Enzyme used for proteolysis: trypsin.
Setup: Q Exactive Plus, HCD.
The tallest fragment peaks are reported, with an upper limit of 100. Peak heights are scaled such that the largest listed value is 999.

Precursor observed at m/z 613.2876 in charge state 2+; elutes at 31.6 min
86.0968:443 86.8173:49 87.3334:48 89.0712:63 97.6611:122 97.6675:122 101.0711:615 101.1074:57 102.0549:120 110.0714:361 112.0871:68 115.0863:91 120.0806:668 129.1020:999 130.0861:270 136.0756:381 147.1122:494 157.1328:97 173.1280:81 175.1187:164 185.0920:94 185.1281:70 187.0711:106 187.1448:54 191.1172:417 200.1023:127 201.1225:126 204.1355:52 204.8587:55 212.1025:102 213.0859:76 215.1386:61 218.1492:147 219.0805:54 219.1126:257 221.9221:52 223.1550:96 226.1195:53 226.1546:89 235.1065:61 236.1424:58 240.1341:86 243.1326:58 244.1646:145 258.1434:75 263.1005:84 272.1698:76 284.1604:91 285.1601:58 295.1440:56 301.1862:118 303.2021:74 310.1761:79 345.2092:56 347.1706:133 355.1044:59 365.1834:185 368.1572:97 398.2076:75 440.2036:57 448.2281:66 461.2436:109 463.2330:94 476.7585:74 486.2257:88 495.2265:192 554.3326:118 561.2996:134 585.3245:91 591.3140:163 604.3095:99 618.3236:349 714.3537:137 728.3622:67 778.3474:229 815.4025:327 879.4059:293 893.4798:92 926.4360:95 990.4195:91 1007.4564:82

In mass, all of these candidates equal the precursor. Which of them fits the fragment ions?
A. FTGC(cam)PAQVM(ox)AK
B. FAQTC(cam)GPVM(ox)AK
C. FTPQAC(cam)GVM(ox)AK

Answer: B
Matched ions (b and y): 3 for A, 11 for B and 3 for C.

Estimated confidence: 99%
Interpreted peaks:
y1 147.1122
y2 218.1492
y3 365.1834
y5 561.2996
y6 618.3236
y7 778.3474
y8 879.4059
y8++ 440.2036
y9 1007.4564
b2 219.1126
b3 347.1706
y1-H2O 129.1020
y1-NH3 130.0861
y2-NH3 201.1225
y3-CH4SO 301.1862
y7-CH4SO 714.3537
y8-CH4SO 815.4025
y9-H2O++ 495.2265
b9-H2O 990.4195
a2 191.1172
imm(Q) 101.0711
imm(K) 101.1074
imm(F) 120.0806